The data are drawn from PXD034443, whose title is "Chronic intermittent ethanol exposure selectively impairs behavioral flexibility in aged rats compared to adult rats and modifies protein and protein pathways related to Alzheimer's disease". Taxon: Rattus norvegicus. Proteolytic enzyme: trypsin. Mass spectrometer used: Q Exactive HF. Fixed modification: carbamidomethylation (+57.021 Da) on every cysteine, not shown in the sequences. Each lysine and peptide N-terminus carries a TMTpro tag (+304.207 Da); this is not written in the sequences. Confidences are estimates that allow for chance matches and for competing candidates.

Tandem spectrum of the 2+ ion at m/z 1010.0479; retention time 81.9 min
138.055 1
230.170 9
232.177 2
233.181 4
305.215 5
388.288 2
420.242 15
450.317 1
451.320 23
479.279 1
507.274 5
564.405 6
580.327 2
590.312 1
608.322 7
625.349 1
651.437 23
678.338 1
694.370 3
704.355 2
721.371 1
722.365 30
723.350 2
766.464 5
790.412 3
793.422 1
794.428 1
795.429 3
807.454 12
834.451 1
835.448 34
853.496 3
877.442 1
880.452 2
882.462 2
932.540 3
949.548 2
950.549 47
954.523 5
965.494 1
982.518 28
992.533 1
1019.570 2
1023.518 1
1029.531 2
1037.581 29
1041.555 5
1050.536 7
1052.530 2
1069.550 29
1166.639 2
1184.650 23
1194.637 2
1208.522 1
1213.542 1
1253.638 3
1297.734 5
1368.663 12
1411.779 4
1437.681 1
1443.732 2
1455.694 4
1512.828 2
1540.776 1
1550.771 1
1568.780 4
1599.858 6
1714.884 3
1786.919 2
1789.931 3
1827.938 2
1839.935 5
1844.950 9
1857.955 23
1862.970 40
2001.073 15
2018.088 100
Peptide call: DSTNIFSPSDSLK
Probability correct: 99%
Modifications: only the fixed ones
Molecular formula: C76[13C]14H145N17[15N]4O30
Intensity explained: 60%
From protein: Ataxin-10 (Atxn10, Q9ER24)
Protein positions: 346-358
Peak identities: intact tag (305.215) | b1 (420.242) | y1 (451.320) | a2 (479.279) | b2 (507.274) | y2 (564.405) | a3 (580.327) | b3-18 (590.312) | b3 (608.322) | y3 (651.437) | a4 (694.370) | b4-18 (704.355) | b4 (722.365) | y4 (766.464) | a5 (807.454) | b5 (835.448) | y5 (853.496) | y6-18 (932.540) | y6 (950.549) | a6 (954.523) | b6-17 (965.494) | b6 (982.518) | y7-18 (1019.570) | y7 (1037.581) | a7 (1041.555) | b7-17 (1052.530) | b7 (1069.550) | y8-18 (1166.639) | y8 (1184.650) | b9 (1253.638) | y9 (1297.734) | b10 (1368.663) | y10 (1411.779) | b11-18 (1437.681) | b11 (1455.694) | y11 (1512.828) | a12 (1540.776) | b12-18 (1550.771) | b12 (1568.780) | y12 (1599.858)